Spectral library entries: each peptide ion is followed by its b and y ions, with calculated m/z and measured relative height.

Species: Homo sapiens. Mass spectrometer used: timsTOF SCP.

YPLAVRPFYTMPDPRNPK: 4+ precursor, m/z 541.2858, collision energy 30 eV
[244.166, 26%] [y2]; [306.185, 100%] [y5^2]; [374.207, 33%] [b3]; [412.225, 34%] [y7^2]
[445.245, 16%] [b4]; [472.771, 41%] [b8^2]; [514.310, 29%] [y4]; [544.313, 30%] [b5]
[604.827, 34%] [b10^2]; [611.362, 54%] [y5]; [700.414, 20%] [b6]; [726.389, 5%] [y6]
[823.442, 39%] [y7]; [894.964, 29%] [y15^2]; [944.535, 35%] [b8]; [954.483, 4%] [y8]
[1055.530, 32%] [y9]

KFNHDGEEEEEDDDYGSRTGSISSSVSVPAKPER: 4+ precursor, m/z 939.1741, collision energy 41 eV
[401.214, 100%] [y3]; [529.309, 75%] [y4]; [697.399, 95%] [y6]; [883.500, 69%] [y8]
[1256.013, 8%] [b22^2]

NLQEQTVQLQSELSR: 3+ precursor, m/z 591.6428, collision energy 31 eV
[262.151, 37%] [y2]; [356.193, 39%] [b3]; [375.235, 28%] [y3]; [485.235, 31%] [b4]
[504.278, 25%] [y4]; [580.817, 52%] [y10^2]; [591.310, 100%] [y5]; [613.294, 17%] [b5]
[714.342, 50%] [b6]; [719.368, 25%] [y6]; [813.410, 13%] [b7]; [832.452, 42%] [y7]
[941.469, 24%] [b8]; [960.511, 33%] [y8]

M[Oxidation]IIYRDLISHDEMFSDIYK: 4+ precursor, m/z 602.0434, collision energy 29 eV
[261.127, 96%] [b2]; [310.176, 100%] [y2]; [374.211, 93%] [b3]; [423.260, 60%] [y3]
[538.287, 62%] [y4]; [625.319, 42%] [y5]; [642.782, 81%] [y10^2]; [751.869, 70%] [b12^2]
[772.388, 62%] [y6]; [799.382, 24%] [y13^2]; [817.389, 87%] [b13^2]; [903.428, 30%] [y7]
[1034.570, 40%] [b8]; [1147.498, 36%] [y9]

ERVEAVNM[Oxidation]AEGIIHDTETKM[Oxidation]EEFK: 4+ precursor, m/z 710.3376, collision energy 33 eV
[293.153, 46%] [b5^2]; [294.181, 26%] [y2]; [399.709, 48%] [b7^2]; [423.224, 51%] [y3]
[464.726, 60%] [y7^2]; [473.227, 55%] [b8^2]; [508.745, 52%] [b9^2]; [552.266, 17%] [y4]
[585.299, 41%] [b5]; [684.367, 47%] [b6]; [699.302, 17%] [y5]; [705.814, 41%] [y11^2]
[762.356, 42%] [y12^2]; [798.410, 37%] [b7]; [827.397, 43%] [y6]; [847.409, 100%] [y14^2]
[911.930, 43%] [y15^2]; [947.449, 35%] [y16^2]; [1016.483, 28%] [b9]; [1158.535, 24%] [y9]

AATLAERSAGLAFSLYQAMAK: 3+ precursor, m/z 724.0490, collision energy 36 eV
[244.129, 58%] [b3]; [349.190, 52%] [y3]; [357.201, 42%] [b7^2]; [420.228, 54%] [y4]
[456.236, 55%] [y8^2]; [464.746, 100%] [b10^2]; [521.288, 47%] [b11^2]; [548.286, 38%] [y5]
[556.807, 81%] [b12^2]; [557.293, 52%] [b6]; [630.341, 98%] [b13^2]; [650.342, 6%] [y12^2]
[673.857, 51%] [b14^2]; [711.349, 83%] [y6]; [800.426, 51%] [b8]; [807.427, 98%] [y15^2]
[811.930, 45%] [b16^2]; [824.433, 61%] [y7]; [871.463, 38%] [b9]; [907.467, 61%] [y17^2]
[911.466, 76%] [y8]; [911.478, 34%] [b18^2]; [928.485, 69%] [b10]; [1014.533, 58%] [y19^2]
[1041.569, 5%] [b11]; [1050.051, 64%] [y20^2]; [1058.534, 46%] [y9]; [1112.606, 25%] [b12]
[1129.571, 55%] [y10]